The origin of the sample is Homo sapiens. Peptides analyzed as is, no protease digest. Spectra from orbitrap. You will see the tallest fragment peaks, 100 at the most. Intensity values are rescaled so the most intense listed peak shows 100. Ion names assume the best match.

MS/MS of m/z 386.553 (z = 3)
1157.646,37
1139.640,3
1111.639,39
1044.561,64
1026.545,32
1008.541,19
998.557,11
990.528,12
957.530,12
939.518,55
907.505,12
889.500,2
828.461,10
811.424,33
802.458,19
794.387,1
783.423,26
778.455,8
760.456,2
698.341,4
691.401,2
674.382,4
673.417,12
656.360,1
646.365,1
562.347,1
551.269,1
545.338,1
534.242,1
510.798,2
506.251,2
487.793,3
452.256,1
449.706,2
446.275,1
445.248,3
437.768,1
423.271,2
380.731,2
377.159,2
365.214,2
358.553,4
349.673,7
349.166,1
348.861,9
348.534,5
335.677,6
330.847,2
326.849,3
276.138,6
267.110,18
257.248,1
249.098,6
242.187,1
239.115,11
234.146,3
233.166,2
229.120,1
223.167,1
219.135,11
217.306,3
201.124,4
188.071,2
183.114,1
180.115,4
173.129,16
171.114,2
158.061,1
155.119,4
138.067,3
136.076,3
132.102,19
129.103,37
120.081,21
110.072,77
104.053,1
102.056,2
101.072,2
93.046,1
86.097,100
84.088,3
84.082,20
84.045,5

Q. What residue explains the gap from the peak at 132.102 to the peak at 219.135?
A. The distance between the peaks is 87.033, which fits the residue mass of serine (S), 87.032.

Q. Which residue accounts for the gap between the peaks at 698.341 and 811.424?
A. The match is leucine or isoleucine (L/I): gap 113.083, residue mass 113.084.

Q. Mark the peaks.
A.
84.045 immonium E-H2O
84.082 immonium K-NH3
86.097 immonium L/I
101.072 immonium Q
102.056 immonium E
110.072 immonium H
120.081 immonium F
132.102 y1
201.124 y2-H2O
219.135 y2
239.115 a2
242.187 int. LK
249.098 b2-H2O
267.110 b2
276.138 b4++
349.673 b5++
377.159 b3-H2O
446.275 y7++
510.798 y8++
534.242 b4-NH3
551.269 b4
698.341 b5
783.423 a6
811.424 b6
939.518 b7
998.557 a8
1008.541 b8-H2O
1026.545 b8
1157.646 parent

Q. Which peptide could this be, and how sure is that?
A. HEQRFLKSI (confidence 99%)

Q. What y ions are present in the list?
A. y1, y2, y7 and y8.

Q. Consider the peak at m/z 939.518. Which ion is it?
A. m/z 939.518: b7, the first 7 residues (HEQRFLK), charge 1+.